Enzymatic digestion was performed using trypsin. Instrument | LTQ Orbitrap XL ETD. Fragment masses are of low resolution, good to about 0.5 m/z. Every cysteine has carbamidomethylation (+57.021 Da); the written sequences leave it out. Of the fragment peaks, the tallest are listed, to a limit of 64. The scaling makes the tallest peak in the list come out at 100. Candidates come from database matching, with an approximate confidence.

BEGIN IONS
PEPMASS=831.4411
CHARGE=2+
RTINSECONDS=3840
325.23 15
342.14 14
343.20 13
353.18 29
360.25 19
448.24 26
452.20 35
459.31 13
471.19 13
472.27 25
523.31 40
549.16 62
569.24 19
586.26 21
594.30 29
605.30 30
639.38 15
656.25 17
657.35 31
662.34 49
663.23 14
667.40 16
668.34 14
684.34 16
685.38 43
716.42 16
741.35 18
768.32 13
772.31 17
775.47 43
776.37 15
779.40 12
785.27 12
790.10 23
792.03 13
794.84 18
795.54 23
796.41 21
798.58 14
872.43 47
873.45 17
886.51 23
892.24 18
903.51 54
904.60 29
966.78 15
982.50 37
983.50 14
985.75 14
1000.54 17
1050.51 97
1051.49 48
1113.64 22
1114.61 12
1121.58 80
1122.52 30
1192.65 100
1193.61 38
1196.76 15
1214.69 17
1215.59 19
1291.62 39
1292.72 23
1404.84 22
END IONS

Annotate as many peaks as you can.
448.24 [y4] | 549.16 [y5] | 662.34 [y6] | 775.47 [y7] | 903.51 [y8] | 1050.51 [y9] | 1121.58 [y10] | 1192.65 [y11] | 1291.62 [y12] | 1404.84 [y13] | 1000.54 [b9] | 1113.64 [b10] | 1214.69 [b11] | 353.18 [b3-H2O] | 523.31 [b5-H2O] | 594.30 [b6-H2O] | 741.35 [b7-H2O] | 982.50 [b9-H2O] | 1196.76 [b11-H2O] | 452.20 [y8++ or b4-H2O] | 663.23 [y6 isotope] | 776.37 [y7 isotope] | 904.60 [y8 isotope] | 1051.49 [y9 isotope] | 1114.61 [b10 isotope] | 1122.52 [y10 isotope] | 1193.61 [y11 isotope] | 1292.72 [y12 isotope]

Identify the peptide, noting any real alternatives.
{"EQIVAAFQIITGDEK": "99%"}

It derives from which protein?
Succinyl-CoA synthetase beta chain (TCDM_04788, V5B0B5), residues 222 to 236.

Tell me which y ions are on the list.
y4, y5, y6, y7, y8, y9, y10, y11, y12 and y13.

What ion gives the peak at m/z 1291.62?
The ion observed at m/z 1291.62 is y12. It represents the last 12 residues (VAAFQIITGDEK), charge 1+.

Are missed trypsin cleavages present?
Missed cleavages: none.